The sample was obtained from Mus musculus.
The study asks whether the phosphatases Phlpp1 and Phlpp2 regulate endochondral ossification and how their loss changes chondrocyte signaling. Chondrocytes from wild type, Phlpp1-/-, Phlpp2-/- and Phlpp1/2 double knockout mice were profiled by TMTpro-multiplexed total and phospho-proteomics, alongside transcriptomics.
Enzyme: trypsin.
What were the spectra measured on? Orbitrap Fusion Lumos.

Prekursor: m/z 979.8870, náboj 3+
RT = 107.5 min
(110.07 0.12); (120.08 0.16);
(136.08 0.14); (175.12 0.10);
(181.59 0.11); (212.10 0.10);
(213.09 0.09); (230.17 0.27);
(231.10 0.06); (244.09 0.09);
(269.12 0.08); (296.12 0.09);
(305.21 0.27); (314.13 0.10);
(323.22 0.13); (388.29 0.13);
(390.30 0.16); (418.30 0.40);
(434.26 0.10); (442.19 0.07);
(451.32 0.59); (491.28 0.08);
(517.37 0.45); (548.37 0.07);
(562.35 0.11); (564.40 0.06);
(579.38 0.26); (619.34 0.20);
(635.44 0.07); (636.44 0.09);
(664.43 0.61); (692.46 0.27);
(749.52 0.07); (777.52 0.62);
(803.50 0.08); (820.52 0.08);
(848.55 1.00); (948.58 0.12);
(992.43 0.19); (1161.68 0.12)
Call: [TMTpro]-IVFIAPTDQGTQTEALQQLQK[TMTpro]
Certainty: confident, 99%
Lower-ranked matches: none
PTMs: a TMTpro tag on the N-terminus and a TMTpro tag on K21; Mass error: -2.6 ppm; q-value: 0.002; Taxon: Mus musculus; Specificity: one end was not made by the enzyme; Stretches of unproven order: P6-D8, Q9-L16
Annotated peaks:
120.08  Imm-F
213.09  int(TE-H2O)
231.10  int(TE)
244.09  int(DQ)
296.12  int(PTD-H2O)
305.21  tag ion
314.13  int(PTD)
390.30  a_1
418.30  b_1
442.19  int(PTDQ)
451.32  y_1
517.37  b_2
562.35  y_2-NH3
579.38  y_2
636.44  a_3
664.43  b_3
692.46  y_3
749.52  a_4
777.52  b_4
803.50  y_4-NH3
820.52  y_4
848.55  b_5
948.58  y_5
1161.68  b_8